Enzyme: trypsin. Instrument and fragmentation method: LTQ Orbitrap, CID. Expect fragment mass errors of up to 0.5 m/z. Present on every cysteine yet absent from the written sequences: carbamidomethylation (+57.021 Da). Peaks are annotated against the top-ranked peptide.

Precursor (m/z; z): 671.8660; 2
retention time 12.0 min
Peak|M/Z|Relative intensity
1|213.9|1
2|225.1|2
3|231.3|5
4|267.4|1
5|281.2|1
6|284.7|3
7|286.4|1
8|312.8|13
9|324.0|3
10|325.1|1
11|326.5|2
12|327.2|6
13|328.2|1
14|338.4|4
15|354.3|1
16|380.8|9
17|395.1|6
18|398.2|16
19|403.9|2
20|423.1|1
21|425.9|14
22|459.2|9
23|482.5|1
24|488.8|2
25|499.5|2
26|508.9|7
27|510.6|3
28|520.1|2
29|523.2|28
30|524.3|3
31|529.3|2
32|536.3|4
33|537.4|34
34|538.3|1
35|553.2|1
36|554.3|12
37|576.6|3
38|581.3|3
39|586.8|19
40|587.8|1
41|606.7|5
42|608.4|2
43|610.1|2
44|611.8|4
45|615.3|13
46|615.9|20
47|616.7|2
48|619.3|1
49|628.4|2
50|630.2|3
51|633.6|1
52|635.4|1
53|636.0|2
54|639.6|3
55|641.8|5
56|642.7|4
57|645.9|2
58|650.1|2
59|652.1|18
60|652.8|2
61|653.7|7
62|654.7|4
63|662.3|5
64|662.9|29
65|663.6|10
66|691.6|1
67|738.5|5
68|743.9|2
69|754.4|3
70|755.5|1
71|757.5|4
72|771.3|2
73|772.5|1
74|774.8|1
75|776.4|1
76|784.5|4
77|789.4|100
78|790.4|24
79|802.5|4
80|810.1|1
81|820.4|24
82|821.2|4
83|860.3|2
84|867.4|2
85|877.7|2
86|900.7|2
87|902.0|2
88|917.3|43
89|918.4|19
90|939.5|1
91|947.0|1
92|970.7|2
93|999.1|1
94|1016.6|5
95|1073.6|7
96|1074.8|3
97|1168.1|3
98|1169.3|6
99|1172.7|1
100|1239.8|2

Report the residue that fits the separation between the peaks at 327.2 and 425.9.
The match is valine (V): gap 98.7, residue mass 99.1.

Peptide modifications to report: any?
No, nothing to report.

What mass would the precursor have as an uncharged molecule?
Evaluating 2 × (m/z − 1.00728) gives 1341.717 Da.

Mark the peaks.
| m/z | ion |
|---|---|
| 523.2 | y4 |
| 652.1 | y5 |
| 789.4 | y6 |
| 395.1 | y6²⁺ |
| 917.3 | y7 |
| 459.2 | y7²⁺ |
| 1016.6 | y8 |
| 508.9 | y8²⁺ |
| 1073.6 | y9 |
| 537.4 | y9²⁺ |
| 586.8 | y10²⁺ |
| 615.3 | y11²⁺ |
| 327.2 | b4 |
| 425.9 | b5 |
| 554.3 | b6 |
| 820.4 | b8 |
| 771.3 | y6-H2O |
| 536.3 | b6-H2O |
| 398.2 | a5 |
| 662.9 | precursor-H2O²⁺ |
| 524.3 | y4 13C |
| 772.5 | y6-H2O 13C |
| 790.4 | y6 13C |
| 821.2 | b8 13C |
| 918.4 | y7 13C |
| 1074.8 | y9 13C |

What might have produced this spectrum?
IGVGVKHEGQYR
Assignment confidence: high, 99%
Alternatives: nothing close